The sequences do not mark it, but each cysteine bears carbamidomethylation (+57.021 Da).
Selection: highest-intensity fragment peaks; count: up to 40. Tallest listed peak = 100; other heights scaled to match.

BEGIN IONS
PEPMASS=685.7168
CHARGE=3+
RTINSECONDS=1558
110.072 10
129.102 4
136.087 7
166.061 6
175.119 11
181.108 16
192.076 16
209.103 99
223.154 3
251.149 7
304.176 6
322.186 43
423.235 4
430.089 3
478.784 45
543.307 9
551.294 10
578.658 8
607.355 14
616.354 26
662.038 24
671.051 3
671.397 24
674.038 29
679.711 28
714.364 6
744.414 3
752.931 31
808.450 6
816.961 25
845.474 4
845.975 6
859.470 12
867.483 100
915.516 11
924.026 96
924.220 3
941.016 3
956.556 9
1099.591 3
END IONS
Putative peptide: AHLTQYKKEPVTTRQVR [0.99]
Modified residues: none
Monoisotopic mass: 2054.1385 Da
Ions assigned:
ion	m/z
y(14)²⁺	867.483
b(2)	209.103
y(15)²⁺	924.026
y(8)²⁺	478.784
b(3)	322.186
y(12)²⁺	752.931
prec-H2O³⁺	679.711
y(15)³⁺	616.354
y(13)²⁺	816.961
y(11)²⁺	671.397
y(16)³⁺	662.038
a(2)	181.108
y(10)²⁺	607.355
y(15)-NH3²⁺	915.516
y(1)	175.119
Imm-H	110.072
b(5)	551.294
y(8)	956.556
y(9)²⁺	543.307
y(14)³⁺	578.658
int. HL	251.149
y(13)-NH3²⁺	808.450
b(3)-H2O	304.176
b(4)	423.235
b(16)²⁺	941.016
int. HL-CO	223.154
y(12)-NH3²⁺	744.414
b(9)	1099.591

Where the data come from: Origin (species): Homo sapiens. Acquired with HCD fragmentation.